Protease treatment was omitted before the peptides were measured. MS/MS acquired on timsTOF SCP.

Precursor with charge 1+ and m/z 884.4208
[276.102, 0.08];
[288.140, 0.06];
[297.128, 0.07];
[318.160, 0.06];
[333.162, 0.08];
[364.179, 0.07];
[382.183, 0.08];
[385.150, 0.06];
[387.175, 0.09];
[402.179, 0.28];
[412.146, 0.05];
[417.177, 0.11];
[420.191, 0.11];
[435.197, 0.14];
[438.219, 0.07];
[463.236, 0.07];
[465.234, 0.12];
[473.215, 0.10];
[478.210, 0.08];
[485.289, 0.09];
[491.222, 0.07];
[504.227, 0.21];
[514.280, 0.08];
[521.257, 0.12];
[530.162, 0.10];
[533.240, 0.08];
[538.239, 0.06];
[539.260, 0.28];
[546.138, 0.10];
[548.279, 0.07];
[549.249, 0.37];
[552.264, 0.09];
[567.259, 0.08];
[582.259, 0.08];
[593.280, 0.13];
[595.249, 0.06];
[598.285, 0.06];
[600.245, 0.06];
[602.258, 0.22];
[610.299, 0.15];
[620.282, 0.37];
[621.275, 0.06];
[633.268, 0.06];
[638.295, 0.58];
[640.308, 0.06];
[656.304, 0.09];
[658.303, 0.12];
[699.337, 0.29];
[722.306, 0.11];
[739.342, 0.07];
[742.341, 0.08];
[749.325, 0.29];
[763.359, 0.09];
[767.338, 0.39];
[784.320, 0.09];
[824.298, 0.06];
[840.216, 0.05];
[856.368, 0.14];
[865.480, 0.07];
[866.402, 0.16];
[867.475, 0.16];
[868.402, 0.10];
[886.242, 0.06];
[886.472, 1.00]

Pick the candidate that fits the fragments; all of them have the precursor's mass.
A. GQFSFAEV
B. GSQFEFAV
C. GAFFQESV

The answer is A.

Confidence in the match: secure
Interpreted peaks:
638.295 b6
767.338 b7
549.249 b5-H2O
620.282 b6-H2O
699.337 y6
749.325 b7-H2O
539.260 a5
402.179 b4-H2O
866.402 precursor-H2O
610.299 a6
465.234 y4
420.191 b4
552.264 y5
333.162 b3
567.259 b5
382.183 FSF internal
739.342 a7
318.160 y3
621.275 b6-NH3